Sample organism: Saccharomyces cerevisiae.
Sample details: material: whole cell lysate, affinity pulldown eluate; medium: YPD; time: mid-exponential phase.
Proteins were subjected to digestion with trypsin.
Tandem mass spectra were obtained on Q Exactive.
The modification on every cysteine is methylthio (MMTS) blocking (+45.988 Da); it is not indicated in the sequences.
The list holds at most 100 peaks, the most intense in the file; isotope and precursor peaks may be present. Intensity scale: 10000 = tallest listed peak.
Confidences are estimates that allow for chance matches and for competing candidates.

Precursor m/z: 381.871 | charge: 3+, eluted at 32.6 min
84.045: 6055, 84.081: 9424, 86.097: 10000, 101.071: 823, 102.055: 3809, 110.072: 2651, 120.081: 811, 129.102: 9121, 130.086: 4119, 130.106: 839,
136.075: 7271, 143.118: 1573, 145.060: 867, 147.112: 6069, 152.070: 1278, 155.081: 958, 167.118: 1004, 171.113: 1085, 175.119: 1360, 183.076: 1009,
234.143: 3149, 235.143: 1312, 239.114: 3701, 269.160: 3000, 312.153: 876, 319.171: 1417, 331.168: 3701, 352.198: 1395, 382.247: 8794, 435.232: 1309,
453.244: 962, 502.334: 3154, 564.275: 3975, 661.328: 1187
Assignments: E-H2O immonium = 84.045 | K-NH3 immonium = 84.081 | L/I immonium = 86.097 | Q immonium = 101.071 | E immonium = 102.055 | H immonium = 110.072 | y1-H2O = 129.102 | y1-NH3 = 130.086 | y1-H2O+i = 130.106 | y1 = 147.112 | y2 = 234.143 | b2 = 239.114 | b3 = 352.198 | b4-H2O = 435.232 | b4 = 453.244 | b5-H2O = 564.275
Leading candidate: THLTESQISK [firm]
Modified residues: none | Share of listed intensity explained: 62% | Cleavages seen: 5 of 9 | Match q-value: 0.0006 | Source protein: Uncharacterized protein YMR178W (YMR178W, Q03219) | Protein's organism: Saccharomyces cerevisiae | Observed mass: 1142.591 Da | Order not shown by the fragments: T1-H2, E5-I8